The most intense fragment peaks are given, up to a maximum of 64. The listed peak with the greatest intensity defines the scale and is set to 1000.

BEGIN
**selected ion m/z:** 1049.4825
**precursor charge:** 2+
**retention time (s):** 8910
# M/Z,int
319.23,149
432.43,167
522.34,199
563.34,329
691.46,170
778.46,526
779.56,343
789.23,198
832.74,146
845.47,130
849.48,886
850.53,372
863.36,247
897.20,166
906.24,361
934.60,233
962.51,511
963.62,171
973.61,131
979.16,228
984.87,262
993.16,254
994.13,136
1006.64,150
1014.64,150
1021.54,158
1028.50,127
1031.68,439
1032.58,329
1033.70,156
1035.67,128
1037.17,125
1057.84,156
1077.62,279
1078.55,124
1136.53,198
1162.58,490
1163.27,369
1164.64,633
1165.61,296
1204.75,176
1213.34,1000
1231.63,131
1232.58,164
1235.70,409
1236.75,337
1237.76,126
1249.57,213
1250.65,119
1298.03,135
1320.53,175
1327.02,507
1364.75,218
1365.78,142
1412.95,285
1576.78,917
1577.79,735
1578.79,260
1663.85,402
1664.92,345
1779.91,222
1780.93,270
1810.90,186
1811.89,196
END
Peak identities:
* 1576.78 = y15
* 849.48 = y8
* 1577.79 = y15 isotope
* 1164.64 = y11
* 778.46 = y7
* 962.51 = y9
* 1235.70 = y12
* 1663.85 = y16
* 850.53 = y8 isotope
* 906.24 = y17++
* 1664.92 = y16 isotope
* 779.56 = y7 isotope
* 1236.75 = y12 isotope
* 563.34 = y5
* 1165.61 = y11 isotope
* 1077.62 = y10
* 1780.93 = b16 isotope
* 993.16 = y18++
* 863.36 = b7
* 934.60 = b8
* 1779.91 = b16
* 1364.75 = y13
* 1249.57 = b11
* 522.34 = b4
* 789.23 = y15++
* 1136.53 = b10
* 1811.89 = y17 isotope
* 1810.90 = y17
* 1320.53 = b12
* 963.62 = y9 isotope
* 691.46 = y6
* 432.43 = y4
* 897.20 = y17-H2O++
* 1021.54 = b9
* 319.23 = y3
* 832.74 = y16++
* 1365.78 = y13 isotope
* 1231.63 = b11-H2O
* 845.47 = b7-H2O
* 1078.55 = y10 isotope
* 1250.65 = b11 isotope
Candidates:
- IC[Propionamide]FSPDEASDIASQMIGSR	90%
Chemical formula: C87H140N24O32S2
Precursor error: -0.1 ppm
Neutral mass: 2096.950 Da
Order not fixed by the main ion series: P5-D6, G17-R19

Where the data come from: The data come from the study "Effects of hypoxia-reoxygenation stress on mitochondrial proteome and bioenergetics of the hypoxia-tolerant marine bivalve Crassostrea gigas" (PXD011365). Source species: Magallana gigas. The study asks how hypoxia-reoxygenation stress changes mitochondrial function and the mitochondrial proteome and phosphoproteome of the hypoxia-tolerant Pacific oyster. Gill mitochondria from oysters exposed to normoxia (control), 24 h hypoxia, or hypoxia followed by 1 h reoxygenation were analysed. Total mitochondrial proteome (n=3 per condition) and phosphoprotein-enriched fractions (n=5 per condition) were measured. Conditions of this sample: material: gill mitochondria; extract: phosphoprotein-enriched mitochondrial proteins. Digestion of the proteins employed trypsin. Tandem mass spectra were obtained by CID. The fragment scans are low resolution (about ±0.5 m/z).